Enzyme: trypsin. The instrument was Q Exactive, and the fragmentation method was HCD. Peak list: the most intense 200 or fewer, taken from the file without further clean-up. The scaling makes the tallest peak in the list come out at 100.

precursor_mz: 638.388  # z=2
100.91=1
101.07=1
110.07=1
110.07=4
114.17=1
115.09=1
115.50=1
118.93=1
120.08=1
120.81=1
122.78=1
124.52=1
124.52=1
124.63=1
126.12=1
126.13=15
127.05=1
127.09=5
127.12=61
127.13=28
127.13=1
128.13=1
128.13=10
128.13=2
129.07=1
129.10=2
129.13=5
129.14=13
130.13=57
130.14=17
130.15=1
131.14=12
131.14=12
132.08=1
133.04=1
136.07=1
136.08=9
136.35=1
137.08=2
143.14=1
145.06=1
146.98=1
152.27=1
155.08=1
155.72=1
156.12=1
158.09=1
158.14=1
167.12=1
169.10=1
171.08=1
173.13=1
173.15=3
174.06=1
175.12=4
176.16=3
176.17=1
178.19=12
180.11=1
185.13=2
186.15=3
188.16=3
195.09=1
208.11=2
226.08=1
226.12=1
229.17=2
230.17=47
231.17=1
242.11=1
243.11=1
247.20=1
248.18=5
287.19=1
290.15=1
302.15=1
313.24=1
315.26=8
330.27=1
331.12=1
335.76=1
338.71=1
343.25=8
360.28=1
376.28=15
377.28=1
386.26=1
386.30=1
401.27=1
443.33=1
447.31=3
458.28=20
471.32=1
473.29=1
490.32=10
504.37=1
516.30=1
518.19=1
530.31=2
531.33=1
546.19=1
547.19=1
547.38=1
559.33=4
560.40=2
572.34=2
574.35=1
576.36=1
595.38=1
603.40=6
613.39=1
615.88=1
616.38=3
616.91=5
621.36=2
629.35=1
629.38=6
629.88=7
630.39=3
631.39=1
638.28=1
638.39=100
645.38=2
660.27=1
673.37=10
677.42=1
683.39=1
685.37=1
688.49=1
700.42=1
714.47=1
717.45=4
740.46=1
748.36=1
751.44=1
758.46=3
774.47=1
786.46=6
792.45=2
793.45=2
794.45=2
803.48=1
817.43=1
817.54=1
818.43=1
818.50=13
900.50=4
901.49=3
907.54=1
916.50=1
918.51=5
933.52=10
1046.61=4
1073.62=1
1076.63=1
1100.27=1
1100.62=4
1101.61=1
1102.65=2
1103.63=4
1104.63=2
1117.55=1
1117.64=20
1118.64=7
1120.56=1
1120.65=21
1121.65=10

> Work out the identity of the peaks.
376.28 y1 +K[+229.1629] | 490.32 y2 +N | 603.40 y3 +L | 717.45 y4 +N | 818.50 y5 +T | 933.52 y6 +D | 343.25 b1 +[+229.1629]-I | 458.28 b2 +D | 559.33 b3 +T | 673.37 b4 +N | 786.46 b5 +L | 900.50 b6 +N | 473.29 y2-NH3 | 700.42 y4-NH3 | 916.50 y6-NH3 | 315.26 a1 | 531.33 a3 | 645.38 a4 | 758.46 a5 | 629.38 prec-H2O^2+ | 629.88 prec-NH3^2+ | 638.39 prec^2+ | 331.12 internal DTN | 230.17 tag ion | 126.12 reporter ion | 126.13 reporter ion | 127.12 reporter ion | 127.13 reporter ion | 127.13 reporter ion | 128.13 reporter ion | 128.13 reporter ion | 128.13 reporter ion | 129.13 reporter ion | 129.14 reporter ion | 130.13 reporter ion | 130.14 reporter ion | 130.15 reporter ion | 131.14 reporter ion | 131.14 reporter ion | 231.17 tag ion iso1 | 377.28 y1 iso1

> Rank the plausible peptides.
[+229.1629]-IDTNLNK[+229.1629] (prob. 0.99)